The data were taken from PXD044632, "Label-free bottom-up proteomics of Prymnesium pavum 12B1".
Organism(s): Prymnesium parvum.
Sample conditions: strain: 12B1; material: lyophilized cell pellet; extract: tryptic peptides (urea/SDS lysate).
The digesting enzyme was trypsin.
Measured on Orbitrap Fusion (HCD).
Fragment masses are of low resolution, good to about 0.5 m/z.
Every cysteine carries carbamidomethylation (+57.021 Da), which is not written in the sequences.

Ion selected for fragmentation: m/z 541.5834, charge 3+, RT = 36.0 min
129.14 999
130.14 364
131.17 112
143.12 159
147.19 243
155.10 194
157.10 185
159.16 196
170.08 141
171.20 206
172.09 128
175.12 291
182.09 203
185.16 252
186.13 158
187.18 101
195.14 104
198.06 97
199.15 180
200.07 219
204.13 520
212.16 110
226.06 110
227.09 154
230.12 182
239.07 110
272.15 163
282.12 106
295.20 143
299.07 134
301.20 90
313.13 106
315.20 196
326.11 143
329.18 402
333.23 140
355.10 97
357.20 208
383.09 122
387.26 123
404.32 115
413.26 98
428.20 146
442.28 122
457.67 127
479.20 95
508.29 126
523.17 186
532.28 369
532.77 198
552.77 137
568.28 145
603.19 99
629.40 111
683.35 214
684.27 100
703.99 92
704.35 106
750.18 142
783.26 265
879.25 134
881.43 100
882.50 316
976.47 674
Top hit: QSTTTKPECWAEGK
Estimated confidence: very high
Modified residues: only the fixed ones
Chemical formula: C68H107N19O25S
Calculated mass: 1621.7406 Da
Share of listed intensity explained: 32%
Cleavages seen: 9 of 13
Precursor neutral mass: 1621.728 Da
Order taken from the database: Q1-S2, C9-W10
Fragment ions: 147.19 is y1, 204.13 is y2, 333.23 is y3, 404.32 is y4, 750.18 is y6, 879.25 is y7, 976.47 is y8, 552.77 is y9^2+, 704.35 is y12^2+, 129.14 is y1-H2O, 387.26 is y4-NH3, 198.06 is b2-H2O, 199.15 is b2-NH3, 629.40 is b6-H2O, 159.16 is imm. W